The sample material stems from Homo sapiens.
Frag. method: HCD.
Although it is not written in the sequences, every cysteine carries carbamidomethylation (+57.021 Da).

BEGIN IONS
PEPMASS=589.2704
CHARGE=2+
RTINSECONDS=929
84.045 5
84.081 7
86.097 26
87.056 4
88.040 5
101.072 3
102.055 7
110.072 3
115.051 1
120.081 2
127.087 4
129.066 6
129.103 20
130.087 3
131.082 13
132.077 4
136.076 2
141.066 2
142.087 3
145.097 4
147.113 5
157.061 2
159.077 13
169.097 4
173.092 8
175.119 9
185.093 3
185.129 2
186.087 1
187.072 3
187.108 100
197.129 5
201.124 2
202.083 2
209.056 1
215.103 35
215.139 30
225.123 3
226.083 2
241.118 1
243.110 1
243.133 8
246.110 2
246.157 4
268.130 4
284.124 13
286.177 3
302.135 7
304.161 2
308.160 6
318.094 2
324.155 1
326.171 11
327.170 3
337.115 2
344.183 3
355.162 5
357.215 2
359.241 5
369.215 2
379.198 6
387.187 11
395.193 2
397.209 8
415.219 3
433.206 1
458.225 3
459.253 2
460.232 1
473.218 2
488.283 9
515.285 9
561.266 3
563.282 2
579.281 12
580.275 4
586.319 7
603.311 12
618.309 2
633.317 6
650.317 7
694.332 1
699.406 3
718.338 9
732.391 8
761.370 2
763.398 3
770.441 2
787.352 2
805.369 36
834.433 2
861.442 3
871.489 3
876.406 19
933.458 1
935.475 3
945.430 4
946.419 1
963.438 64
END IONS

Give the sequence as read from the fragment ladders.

The neutral mass calculated from the precursor m/z 589.2704 and charge 2+ is 1176.526 Da.

Beginning at water plus a proton (19.018), read the y ions from the C-terminus:
y1 175.119: +156.101 = R
y2 246.157: +71.038 = A
y3 359.241: +113.084 = L/I
y4 488.283: +129.042 = E
y5 603.311: +115.028 = D
y6 718.338: +115.027 = D
y7 805.369: +87.031 = S
y8 876.406: +71.037 = A
y9 963.438: +87.032 = S
Step from the last y ion to MH+: 214.10 = possibly D + V

Start at 1.007 (a proton) and follow the b series from the N-terminus:
b2 215.103: +214.096 = possibly D + V
b3 302.135: +87.032 = S

That gives [214.096]SASDDELAR; these steps do not settle the rest. L = Leu or Ile.

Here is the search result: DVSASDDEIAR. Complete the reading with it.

Gap 214.096 -> DV (214.095)
The whole peptide comes to 1176.526 Da, against 1176.526 measured.

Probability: 99%
Identified fragments: 175.12 y1 +R, 246.16 y2 +A, 359.24 y3 +I, 488.28 y4 +E, 603.31 y5 +D, 718.34 y6 +D, 805.37 y7 +S, 876.41 y8 +A, 963.44 y9 +S, 215.10 b2 +DV, 302.14 b3 +S, 787.35 y7-H2O, 945.43 y9-H2O, 946.42 y9-NH3, 473.22 y9-H2O++, 284.12 b3-H2O, 355.16 b4-H2O, 88.04 a1, 187.11 a2, 131.08 SA-CO internal, 141.07 SA-H2O internal, 159.08 SA internal, 185.13 IA internal, 215.14 EI-CO internal, 225.12 EI-H2O internal, 243.13 EI internal, 246.11 SAS internal, 318.09 SDD internal, 84.05 immonium E-H2O, 86.10 immonium L/I, 102.06 immonium E